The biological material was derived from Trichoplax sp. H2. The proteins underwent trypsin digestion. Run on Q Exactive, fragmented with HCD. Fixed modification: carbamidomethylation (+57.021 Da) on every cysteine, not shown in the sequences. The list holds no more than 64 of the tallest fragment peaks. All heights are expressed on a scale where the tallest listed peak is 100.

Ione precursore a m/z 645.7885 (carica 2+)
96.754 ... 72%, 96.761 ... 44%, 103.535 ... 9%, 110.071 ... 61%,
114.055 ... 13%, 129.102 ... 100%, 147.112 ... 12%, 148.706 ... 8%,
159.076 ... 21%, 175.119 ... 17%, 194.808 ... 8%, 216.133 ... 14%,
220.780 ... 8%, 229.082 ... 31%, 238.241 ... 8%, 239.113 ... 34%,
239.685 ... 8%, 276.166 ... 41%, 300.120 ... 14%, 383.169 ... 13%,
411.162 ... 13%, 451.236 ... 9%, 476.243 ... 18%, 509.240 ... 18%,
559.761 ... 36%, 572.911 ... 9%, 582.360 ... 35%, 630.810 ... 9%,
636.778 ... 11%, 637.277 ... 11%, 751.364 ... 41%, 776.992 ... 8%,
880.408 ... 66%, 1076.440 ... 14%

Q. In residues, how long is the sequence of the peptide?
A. 11 residues.

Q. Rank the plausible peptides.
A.
- GDTHEFQAETR (99%)

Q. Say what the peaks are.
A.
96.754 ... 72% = ?, 96.761 ... 44% = ?, 103.535 ... 9% = ?, 110.071 ... 61% = imm(H),
114.055 ... 13% = ?, 129.102 ... 100% = ?, 147.112 ... 12% = ?, 148.706 ... 8% = ?,
159.076 ... 21% = ?, 175.119 ... 17% = y1, 194.808 ... 8% = ?, 216.133 ... 14% = ?,
220.780 ... 8% = ?, 229.082 ... 31% = ?, 238.241 ... 8% = ?, 239.113 ... 34% = ?,
239.685 ... 8% = ?, 276.166 ... 41% = y2, 300.120 ... 14% = ?, 383.169 ... 13% = ?,
411.162 ... 13% = b4, 451.236 ... 9% = ?, 476.243 ... 18% = y4, 509.240 ... 18% = y8²⁺,
559.761 ... 36% = y9²⁺, 572.911 ... 9% = ?, 582.360 ... 35% = ?, 630.810 ... 9% = ?,
636.778 ... 11% = prec-H2O²⁺, 637.277 ... 11% = prec-NH3²⁺, 751.364 ... 41% = y6, 776.992 ... 8% = ?,
880.408 ... 66% = y7, 1076.440 ... 14% = ?

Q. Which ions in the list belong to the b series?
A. b4.

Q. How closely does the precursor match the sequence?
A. The calculated m/z comes out at 645.7891, for an error of -0.9 ppm.

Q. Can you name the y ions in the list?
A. y1, y2, y4, y6, y7, y8 and y9.